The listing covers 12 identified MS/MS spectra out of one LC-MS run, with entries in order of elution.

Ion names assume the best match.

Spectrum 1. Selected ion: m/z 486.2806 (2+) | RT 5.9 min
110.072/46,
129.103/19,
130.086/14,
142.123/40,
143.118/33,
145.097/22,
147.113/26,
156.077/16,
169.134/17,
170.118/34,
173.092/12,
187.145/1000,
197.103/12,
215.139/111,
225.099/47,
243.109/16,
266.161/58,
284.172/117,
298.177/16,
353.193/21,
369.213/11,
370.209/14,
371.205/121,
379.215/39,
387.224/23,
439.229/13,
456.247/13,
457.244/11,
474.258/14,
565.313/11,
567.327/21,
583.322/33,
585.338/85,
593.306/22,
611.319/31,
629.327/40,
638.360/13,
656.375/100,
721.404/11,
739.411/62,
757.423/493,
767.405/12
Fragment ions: 147.113 y1 +K; 284.172 y2 +H; 371.205 y3 +S; 585.338 y4 +K(hib); 656.375 y5 +A; 757.423 y6 +T; 379.215 y6++; 215.139 b2 +TI; 387.224 b4 +TA; 129.103 y1-H2O; 130.086 y1-NH3; 266.161 y2-H2O; 353.193 y3-H2O; 567.327 y4-H2O; 638.360 y5-H2O; 739.411 y6-H2O; 370.209 y6-H2O++; 298.177 b3-H2O; 369.213 b4-H2O; 187.145 a2; 145.097 internal-TA-CO; 173.092 internal-TA; 197.103 internal-SH-CO; 225.099 internal-SH; 439.229 internal-K(hib)SH; 474.258 internal-TAK(hib)S; 110.072 H immonium
Candidate: TITAK(hib)SHK
Certainty: 0.90

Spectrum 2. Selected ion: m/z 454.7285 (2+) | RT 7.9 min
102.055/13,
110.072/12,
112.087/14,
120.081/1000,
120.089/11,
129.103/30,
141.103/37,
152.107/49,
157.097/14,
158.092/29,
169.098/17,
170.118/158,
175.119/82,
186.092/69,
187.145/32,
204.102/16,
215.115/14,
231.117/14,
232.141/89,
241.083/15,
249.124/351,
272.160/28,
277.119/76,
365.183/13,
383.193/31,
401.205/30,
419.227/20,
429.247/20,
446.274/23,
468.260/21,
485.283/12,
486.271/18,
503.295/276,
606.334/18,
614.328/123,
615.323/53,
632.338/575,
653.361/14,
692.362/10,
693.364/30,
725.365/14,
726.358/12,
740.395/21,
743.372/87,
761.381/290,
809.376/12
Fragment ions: 175.119 y1 +R; 232.141 y2 +G; 446.274 y3 +K(hib); 503.295 y4 +G; 632.338 y5 +E; 761.381 y6 +E; 277.119 b2 +FE; 158.092 y1-NH3; 215.115 y2-NH3; 429.247 y3-NH3; 485.283 y4-H2O; 486.271 y4-NH3; 614.328 y5-H2O; 743.372 y6-H2O; 249.124 a2; 272.160 internal-GK(hib); 383.193 internal-EGK(hib)-H2O; 401.205 internal-EGK(hib); 102.055 E immonium; 112.087 R-NH3 immonium; 120.081 F immonium
Candidate: FEEGK(hib)GR
Certainty: 0.90

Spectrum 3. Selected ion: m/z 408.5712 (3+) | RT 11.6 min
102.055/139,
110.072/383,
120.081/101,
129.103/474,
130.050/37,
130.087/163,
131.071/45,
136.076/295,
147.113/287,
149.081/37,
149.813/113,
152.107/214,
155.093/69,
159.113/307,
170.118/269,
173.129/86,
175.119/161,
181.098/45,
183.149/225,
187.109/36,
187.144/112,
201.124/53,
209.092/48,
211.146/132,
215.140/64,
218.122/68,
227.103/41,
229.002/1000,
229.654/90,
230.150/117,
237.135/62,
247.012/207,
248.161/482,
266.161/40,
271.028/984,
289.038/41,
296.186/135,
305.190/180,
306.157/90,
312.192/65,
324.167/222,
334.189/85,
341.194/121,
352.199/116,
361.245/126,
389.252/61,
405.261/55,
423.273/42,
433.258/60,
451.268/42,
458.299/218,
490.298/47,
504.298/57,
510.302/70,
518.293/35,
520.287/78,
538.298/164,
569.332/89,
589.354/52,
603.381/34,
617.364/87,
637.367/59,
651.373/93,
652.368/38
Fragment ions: 147.113 y1 +K; 248.161 y2 +T; 361.245 y3 +I; 458.299 y4 +P; 229.654 y4++; 187.109 b2 +SV; 324.167 b3 +H; 538.298 b4 +K(hib); 637.367 b5 +V; 129.103 y1-H2O; 130.087 y1-NH3; 230.150 y2-H2O; 569.332 y5-H2O; 510.302 y8-H2O++; 306.157 b3-H2O; 520.287 b4-H2O; 159.113 a2; 312.192 internal-PIT; 451.268 internal-VHK(hib); 102.055 E immonium; 110.072 H immonium
Candidate: SVHK(hib)VEPITK
Certainty: 0.90

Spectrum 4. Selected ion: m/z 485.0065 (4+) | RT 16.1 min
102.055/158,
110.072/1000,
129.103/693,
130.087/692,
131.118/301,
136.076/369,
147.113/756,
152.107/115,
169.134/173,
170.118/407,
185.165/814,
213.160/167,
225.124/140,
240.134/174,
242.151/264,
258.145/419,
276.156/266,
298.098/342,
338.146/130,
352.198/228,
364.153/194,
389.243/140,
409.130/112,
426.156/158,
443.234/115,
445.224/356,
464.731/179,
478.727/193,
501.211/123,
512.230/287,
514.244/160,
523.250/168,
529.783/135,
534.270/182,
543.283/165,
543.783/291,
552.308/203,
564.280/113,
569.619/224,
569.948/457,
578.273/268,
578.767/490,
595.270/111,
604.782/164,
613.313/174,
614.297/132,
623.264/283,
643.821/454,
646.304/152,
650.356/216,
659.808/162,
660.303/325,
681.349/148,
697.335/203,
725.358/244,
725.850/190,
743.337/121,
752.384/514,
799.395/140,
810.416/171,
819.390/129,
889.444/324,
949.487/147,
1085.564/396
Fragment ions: 147.113 y1 +K; 276.156 y2 +E; 389.243 y3 +L; 552.308 y4 +Y; 681.349 y5 +E; 752.384 y6 +A; 889.444 y7 +H; 445.224 y7++; 1085.564 y9 +PV; 543.283 y9++; 650.356 y10++ +K(hib); 613.313 y14+++; 213.160 b2 +VL; 949.487 b7; 129.103 y1-H2O; 130.087 y1-NH3; 258.145 y2-H2O; 185.165 a2; 242.151 internal-LQ; 298.098 internal-C(cam)H; 338.146 internal-HAE; 352.198 internal-HK(hib); 364.153 internal-AEY; 426.156 internal-QC(cam)H; 501.211 internal-HAEY; 512.230 internal-C(cam)HK(hib); 534.270 internal-PVHAE; 697.335 internal-PVHAEY; 102.055 E immonium; 110.072 H immonium; 136.076 Y immonium
Candidate: VLQC(cam)HK(hib)PVHAEYLEK
Certainty: 0.90

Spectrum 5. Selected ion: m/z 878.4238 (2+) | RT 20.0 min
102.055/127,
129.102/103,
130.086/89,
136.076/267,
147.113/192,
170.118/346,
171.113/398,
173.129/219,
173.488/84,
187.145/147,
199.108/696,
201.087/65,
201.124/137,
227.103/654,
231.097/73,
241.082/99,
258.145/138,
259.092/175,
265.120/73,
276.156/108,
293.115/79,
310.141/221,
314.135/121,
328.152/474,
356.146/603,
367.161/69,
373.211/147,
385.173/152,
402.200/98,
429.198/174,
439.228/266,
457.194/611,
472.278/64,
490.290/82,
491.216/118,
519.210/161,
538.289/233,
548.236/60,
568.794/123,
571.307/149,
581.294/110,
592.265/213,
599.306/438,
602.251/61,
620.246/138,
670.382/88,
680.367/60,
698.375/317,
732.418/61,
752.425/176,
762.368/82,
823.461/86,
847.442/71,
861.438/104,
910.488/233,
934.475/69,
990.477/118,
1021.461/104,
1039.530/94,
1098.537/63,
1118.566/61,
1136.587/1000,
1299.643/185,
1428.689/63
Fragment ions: 147.113 y1 +K; 276.156 y2 +E; 538.289 y4 +VY; 752.425 y5 +K(hib); 823.461 y6 +A; 910.488 y7 +S; 1039.530 y8 +E; 1136.587 y9 +P; 568.794 y9++; 1299.643 y10 +Y; 1428.689 y11 +E; 199.108 b2 +TP; 328.152 b3 +E; 457.194 b4 +E; 129.102 y1-H2O; 130.086 y1-NH3; 258.145 y2-H2O; 1118.566 y9-H2O; 310.141 b3-H2O; 602.251 b5-H2O; 171.113 a2; 429.198 a4; 227.103 internal-PE; 231.097 internal-EE-CO; 241.082 internal-EE-H2O; 259.092 internal-EE; 265.120 internal-EY-CO; 293.115 internal-EY; 314.135 internal-PES; 356.146 internal-PEE; 373.211 internal-SAK(hib); 385.173 internal-PESA; 472.278 internal-SAK(hib)V; 519.210 internal-PEEY; 599.306 internal-PESAK(hib); 698.375 internal-PESAK(hib)V; 102.055 E immonium; 136.076 Y immonium
Candidate: TPEEYPESAK(hib)VYEK
Certainty: 0.90

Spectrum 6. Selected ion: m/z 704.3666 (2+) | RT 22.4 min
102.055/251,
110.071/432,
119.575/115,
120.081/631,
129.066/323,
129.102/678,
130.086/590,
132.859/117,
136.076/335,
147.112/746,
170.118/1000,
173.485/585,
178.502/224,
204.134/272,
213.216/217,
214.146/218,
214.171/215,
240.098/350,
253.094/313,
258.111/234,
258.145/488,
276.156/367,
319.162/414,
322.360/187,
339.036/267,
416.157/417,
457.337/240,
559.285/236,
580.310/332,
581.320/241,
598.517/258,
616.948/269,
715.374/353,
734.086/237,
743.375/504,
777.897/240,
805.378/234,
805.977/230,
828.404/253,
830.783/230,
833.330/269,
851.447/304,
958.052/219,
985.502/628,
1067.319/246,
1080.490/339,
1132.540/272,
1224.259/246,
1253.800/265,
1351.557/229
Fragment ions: 147.112 y1 +K; 276.156 y2 +E; 828.404 y6; 1080.490 y8 +DH; 580.310 b4; 743.375 b5 +Y; 985.502 b7 +LE; 129.102 y1-H2O; 130.086 y1-NH3; 258.145 y2-H2O; 715.374 a5; 416.157 internal-DHY; 102.055 E immonium; 110.071 H immonium; 120.081 F immonium; 136.076 Y immonium
Candidate: LK(hib)DHYLEFEK
Certainty: 0.85

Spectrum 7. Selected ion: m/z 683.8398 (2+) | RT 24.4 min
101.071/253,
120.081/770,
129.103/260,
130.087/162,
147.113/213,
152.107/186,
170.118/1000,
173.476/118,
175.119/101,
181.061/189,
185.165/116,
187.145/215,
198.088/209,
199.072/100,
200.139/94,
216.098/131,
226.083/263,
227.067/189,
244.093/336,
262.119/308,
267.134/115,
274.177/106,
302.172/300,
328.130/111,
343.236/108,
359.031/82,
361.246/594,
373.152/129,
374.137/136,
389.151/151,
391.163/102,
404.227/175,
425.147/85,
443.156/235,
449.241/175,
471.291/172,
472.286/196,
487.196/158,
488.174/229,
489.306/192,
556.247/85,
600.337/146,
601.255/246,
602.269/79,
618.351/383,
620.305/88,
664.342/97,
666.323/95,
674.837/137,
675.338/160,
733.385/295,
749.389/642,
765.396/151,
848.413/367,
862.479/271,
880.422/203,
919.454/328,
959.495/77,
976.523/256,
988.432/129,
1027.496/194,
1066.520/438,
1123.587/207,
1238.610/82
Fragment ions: 147.113 y1 +K; 361.246 y2 +K(hib); 489.306 y3 +Q; 618.351 y4 +E; 749.389 y5 +M; 862.479 y6 +L; 976.523 y7 +N; 1123.587 y8 +F; 1238.610 y9 +D; 244.093 b2 +QD; 391.163 b3 +F; 129.103 y1-H2O; 130.087 y1-NH3; 343.236 y2-H2O; 471.291 y3-H2O; 600.337 y4-H2O; 959.495 y7-NH3; 226.083 b2-H2O; 227.067 b2-NH3; 373.152 b3-H2O; 374.137 b3-NH3; 487.196 b4-H2O; 488.174 b4-NH3; 602.269 b9-NH3++; 101.071 a1; 216.098 a2; 674.837 parent-H2O++; 262.119 internal-FN; 389.151 internal-MEQ; 120.081 F immonium; 675.338 parent-H2O++ iso1
Candidate: QDFNLMEQK(hib)K
Certainty: 0.90

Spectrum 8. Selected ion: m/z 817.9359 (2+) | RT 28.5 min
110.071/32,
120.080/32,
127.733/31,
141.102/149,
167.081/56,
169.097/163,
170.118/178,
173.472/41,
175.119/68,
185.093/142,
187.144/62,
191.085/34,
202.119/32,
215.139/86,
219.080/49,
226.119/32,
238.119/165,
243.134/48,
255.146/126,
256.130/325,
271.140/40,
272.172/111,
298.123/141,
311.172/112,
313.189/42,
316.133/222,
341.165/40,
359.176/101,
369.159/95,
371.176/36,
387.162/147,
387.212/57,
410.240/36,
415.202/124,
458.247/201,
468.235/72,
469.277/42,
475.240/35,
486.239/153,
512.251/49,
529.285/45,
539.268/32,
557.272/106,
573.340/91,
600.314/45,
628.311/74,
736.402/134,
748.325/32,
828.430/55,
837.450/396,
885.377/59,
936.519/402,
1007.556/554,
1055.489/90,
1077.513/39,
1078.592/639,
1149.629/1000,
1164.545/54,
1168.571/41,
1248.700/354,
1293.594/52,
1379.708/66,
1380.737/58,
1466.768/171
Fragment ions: 175.119 y1 +R; 272.172 y2 +P; 573.340 y4 +SK(hib); 736.402 y5 +Y; 837.450 y6 +T; 936.519 y7 +V; 1007.556 y8 +A; 1078.592 y9 +A; 1149.629 y10 +A; 1248.700 y11 +V; 1466.768 y13 +SM; 169.097 b2 +AP; 256.130 b3 +S; 486.239 b5 +MV; 557.272 b6 +A; 628.311 b7 +A; 255.146 y2-NH3; 469.277 y3-NH3; 238.119 b3-H2O; 369.159 b4-H2O; 468.235 b5-H2O; 539.268 b6-H2O; 141.102 a2; 458.247 a5; 529.285 a6; 167.081 internal-PS-H2O; 185.093 internal-PS; 191.085 internal-SM-CO; 219.080 internal-SM; 298.123 internal-PSM-H2O; 313.189 internal-VAAA; 316.133 internal-PSM; 415.202 internal-PSMV
Candidate: APSMVAAAVTYSK(hib)PR
Certainty: 0.90

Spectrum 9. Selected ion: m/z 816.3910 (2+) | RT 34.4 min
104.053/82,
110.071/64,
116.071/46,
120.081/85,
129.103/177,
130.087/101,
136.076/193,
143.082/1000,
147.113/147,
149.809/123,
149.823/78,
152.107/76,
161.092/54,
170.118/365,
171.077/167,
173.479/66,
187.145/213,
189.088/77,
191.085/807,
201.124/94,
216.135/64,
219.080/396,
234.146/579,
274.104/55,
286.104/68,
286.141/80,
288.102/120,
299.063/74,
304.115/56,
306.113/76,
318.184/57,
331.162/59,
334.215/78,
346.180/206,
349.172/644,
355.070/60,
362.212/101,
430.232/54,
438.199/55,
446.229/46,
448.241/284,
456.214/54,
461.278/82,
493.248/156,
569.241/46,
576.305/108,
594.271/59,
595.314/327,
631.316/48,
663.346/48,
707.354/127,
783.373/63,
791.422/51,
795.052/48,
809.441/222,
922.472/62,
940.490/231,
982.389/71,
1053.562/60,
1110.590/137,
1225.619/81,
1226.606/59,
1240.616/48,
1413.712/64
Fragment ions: 147.113 y1 +K; 234.146 y2 +S; 349.172 y3 +D; 448.241 y4 +V; 595.314 y5 +F; 809.441 y6 +K(hib); 940.490 y7 +M; 1053.562 y8 +L; 1110.590 y9 +G; 1225.619 y10 +D; 1413.712 y12 +ST; 707.354 y12++; 219.080 b2 +SM; 306.113 b3 +S; 129.103 y1-H2O; 130.087 y1-NH3; 216.135 y2-H2O; 331.162 y3-H2O; 430.232 y4-H2O; 791.422 y6-H2O; 922.472 y7-H2O; 288.102 b3-H2O; 191.085 a2; 161.092 internal-ST-CO; 171.077 internal-ST-H2O; 189.088 internal-ST; 274.104 internal-TDG; 286.104 internal-STD-H2O; 286.141 internal-DGL; 304.115 internal-STD; 318.184 internal-MK(hib)-CO; 346.180 internal-MK(hib); 461.278 internal-K(hib)FV; 493.248 internal-MK(hib)F; 576.305 internal-K(hib)FVD; 104.053 M immonium; 120.081 F immonium
Candidate: SMSTDGLMK(hib)FVDSK
Certainty: 0.90

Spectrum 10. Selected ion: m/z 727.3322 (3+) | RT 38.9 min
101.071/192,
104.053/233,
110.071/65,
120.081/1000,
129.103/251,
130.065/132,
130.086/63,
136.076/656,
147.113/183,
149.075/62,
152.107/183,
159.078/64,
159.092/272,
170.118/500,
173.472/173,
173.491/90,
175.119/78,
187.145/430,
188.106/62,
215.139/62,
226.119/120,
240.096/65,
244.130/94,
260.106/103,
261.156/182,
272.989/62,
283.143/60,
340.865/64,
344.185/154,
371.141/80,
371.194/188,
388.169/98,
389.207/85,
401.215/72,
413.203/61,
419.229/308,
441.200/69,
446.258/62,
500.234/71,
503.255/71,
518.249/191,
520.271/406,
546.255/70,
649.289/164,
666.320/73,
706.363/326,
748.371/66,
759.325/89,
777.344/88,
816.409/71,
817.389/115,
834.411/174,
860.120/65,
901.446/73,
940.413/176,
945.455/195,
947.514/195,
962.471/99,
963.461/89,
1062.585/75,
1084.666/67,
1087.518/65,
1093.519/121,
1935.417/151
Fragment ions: 147.113 y1 +K; 261.156 y2 +N; 419.229 y4 +GT; 520.271 y5 +T; 706.363 y6 +W; 834.411 y7 +Q; 962.471 y8 +Q; 1093.519 y9 +M; 389.207 b3 +SSK(hib); 518.249 b4 +E; 649.289 b5 +M; 777.344 b6 +Q; 940.413 b7 +Y; 129.103 y1-H2O; 130.086 y1-NH3; 244.130 y2-NH3; 401.215 y4-H2O; 503.255 y5-NH3; 816.409 y7-H2O; 817.389 y7-NH3; 945.455 y8-NH3; 371.194 b3-H2O; 500.234 b4-H2O; 759.325 b6-H2O; 159.078 internal-TG; 260.106 internal-MQ; 344.185 internal-K(hib)E; 388.169 internal-MQQ; 101.071 Q immonium; 104.053 M immonium; 120.081 F immonium; 136.076 Y immonium; 159.092 W immonium
Candidate: SSK(hib)EMQYFMQQWTGTNK
Certainty: 0.90

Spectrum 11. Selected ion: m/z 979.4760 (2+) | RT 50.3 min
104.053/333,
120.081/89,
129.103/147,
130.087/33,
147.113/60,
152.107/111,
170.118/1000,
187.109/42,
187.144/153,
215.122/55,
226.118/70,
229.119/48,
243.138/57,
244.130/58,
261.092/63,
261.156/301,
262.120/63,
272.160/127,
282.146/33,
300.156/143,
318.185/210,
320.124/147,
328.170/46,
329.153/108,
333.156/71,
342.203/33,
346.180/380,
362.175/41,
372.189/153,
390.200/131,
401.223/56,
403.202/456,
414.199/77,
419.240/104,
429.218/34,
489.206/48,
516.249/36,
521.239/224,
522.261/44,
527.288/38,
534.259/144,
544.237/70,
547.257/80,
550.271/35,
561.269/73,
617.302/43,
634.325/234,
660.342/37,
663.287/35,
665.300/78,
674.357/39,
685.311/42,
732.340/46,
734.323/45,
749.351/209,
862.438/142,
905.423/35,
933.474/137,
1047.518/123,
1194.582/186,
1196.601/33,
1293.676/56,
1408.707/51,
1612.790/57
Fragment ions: 147.113 y1 +K; 261.156 y2 +N; 390.200 y3 +E; 521.239 y4 +M; 634.325 y5 +L; 749.351 y6 +D; 862.438 y7 +L; 933.474 y8 +A; 1047.518 y9 +N; 1194.582 y10 +F; 346.180 b2 +MK(hib); 403.202 b3 +G; 550.271 b4 +F; 665.300 b5 +D; 129.103 y1-H2O; 130.087 y1-NH3; 244.130 y2-NH3; 372.189 y3-H2O; 617.302 y5-NH3; 328.170 b2-H2O; 329.153 b2-NH3; 318.185 a2; 229.119 internal-LD; 261.092 internal-ME; 262.120 internal-FN; 272.160 internal-K(hib)G; 300.156 internal-ALD; 320.124 internal-GFD; 333.156 internal-FNA; 342.203 internal-LDL; 362.175 internal-FDV; 414.199 internal-NALD; 489.206 internal-DLME; 534.259 internal-K(hib)GFD; 104.053 M immonium; 120.081 F immonium
Candidate: MK(hib)GFDVFNALDLMENK
Certainty: 0.90

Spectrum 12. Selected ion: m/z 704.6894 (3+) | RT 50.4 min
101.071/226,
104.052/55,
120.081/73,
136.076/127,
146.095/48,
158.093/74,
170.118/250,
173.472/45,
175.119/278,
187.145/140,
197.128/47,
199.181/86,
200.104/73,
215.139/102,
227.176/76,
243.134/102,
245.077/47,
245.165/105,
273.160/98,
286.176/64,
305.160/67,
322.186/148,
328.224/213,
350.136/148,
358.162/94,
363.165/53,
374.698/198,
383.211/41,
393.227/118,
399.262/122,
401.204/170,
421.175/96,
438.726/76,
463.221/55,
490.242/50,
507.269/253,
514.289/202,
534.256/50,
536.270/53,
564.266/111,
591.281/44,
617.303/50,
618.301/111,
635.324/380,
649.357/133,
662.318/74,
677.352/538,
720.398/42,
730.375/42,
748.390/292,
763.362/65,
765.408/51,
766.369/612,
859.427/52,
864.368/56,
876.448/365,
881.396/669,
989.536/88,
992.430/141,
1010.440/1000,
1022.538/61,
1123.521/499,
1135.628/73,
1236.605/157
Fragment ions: 175.119 y1 +R; 322.186 y2 +F; 393.227 y3 +A; 507.269 y4 +N; 635.324 y5 +Q; 766.369 y6 +M; 881.396 y7 +D; 1010.440 y8 +E; 1123.521 y9 +L; 1236.605 y10 +L; 328.224 b2 +IK(hib); 399.262 b3 +A; 514.289 b4 +D; 677.352 b5 +Y; 748.390 b6 +A; 374.698 b6++; 876.448 b7 +Q; 438.726 b7++; 989.536 b8 +L; 158.093 y1-NH3; 305.160 y2-NH3; 490.242 y4-NH3; 618.301 y5-NH3; 864.368 y7-NH3; 992.430 y8-H2O; 730.375 b6-H2O; 859.427 b7-NH3; 649.357 a5; 720.398 a6; 199.181 internal-LL-CO; 200.104 internal-AQ; 215.139 internal-LE-CO; 227.176 internal-LL; 243.134 internal-LE; 245.077 internal-ED; 286.176 internal-K(hib)A; 350.136 internal-ADY; 358.162 internal-LED; 363.165 internal-YAQ; 401.204 internal-K(hib)AD; 421.175 internal-ADYA; 564.266 internal-K(hib)ADY; 101.071 Q immonium; 104.052 M immonium; 120.081 F immonium; 136.076 Y immonium
Candidate: IK(hib)ADYAQLLEDMQNAFR
Certainty: 0.90

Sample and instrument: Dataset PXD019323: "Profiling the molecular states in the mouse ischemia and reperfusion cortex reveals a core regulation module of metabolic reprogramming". Material from Mus musculus was analysed. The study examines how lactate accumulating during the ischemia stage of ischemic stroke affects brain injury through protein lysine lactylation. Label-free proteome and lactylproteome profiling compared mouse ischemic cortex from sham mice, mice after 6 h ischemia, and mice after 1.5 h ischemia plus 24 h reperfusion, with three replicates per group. Brain tissue lysed in 8 M urea, reduced, alkylated, trypsin digested; lactylpeptides enriched with pan anti-lactyllysine antibody beads; nanoLC (EASY-nLC 1000, 15 cm C18) on Q Exactive Plus, DDA top 12. For digestion, trypsin was used. The measurements used Q Exactive Plus as the mass spectrometer and HCD for fragmentation.